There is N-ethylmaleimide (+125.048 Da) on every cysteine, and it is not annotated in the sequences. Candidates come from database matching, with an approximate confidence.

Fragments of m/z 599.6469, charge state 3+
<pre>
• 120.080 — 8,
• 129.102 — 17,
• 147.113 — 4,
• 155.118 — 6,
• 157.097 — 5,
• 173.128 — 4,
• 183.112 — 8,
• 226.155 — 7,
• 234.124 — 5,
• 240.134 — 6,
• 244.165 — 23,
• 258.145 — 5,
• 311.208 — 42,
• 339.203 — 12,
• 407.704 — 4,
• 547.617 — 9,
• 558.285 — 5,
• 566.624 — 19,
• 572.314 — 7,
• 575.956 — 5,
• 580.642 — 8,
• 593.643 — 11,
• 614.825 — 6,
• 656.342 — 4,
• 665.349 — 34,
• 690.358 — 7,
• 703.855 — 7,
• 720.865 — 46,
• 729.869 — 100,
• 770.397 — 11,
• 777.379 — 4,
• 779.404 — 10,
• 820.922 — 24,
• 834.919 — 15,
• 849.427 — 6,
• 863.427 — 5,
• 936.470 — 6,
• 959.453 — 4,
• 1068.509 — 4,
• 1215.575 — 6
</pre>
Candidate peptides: {"GVTVE(-h2o)TIRPGDGQNFPK": 0.70, "GVTVET(-h2o)IRPGDGQNFPK": 0.10}
The fragments leave the site open.
Neutral mass: 1795.919 Da
Fragment matches (top candidate):
120.080 → immonium F
129.102 → a2
147.113 → y1
157.097 → b2
226.155 → y2-H2O
240.134 → b3-H2O
244.165 → y2
258.145 → b3
339.203 → b4-H2O
547.617 → y15^3
558.285 → y10^2
580.642 → y16^3
593.643 → p-H2O^3
614.825 → y11^2
656.342 → y12-H2O^2
665.349 → y12^2
690.358 → y6
703.855 → b14^2
720.865 → y13^2
770.397 → y14^2
820.922 → y15^2
959.453 → y9

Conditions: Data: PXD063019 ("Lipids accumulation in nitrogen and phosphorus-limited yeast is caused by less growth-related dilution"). The study covers Yarrowia lipolytica and Rhodotorula toruloides. Protease: trypsin. Which fragmentation method? HCD.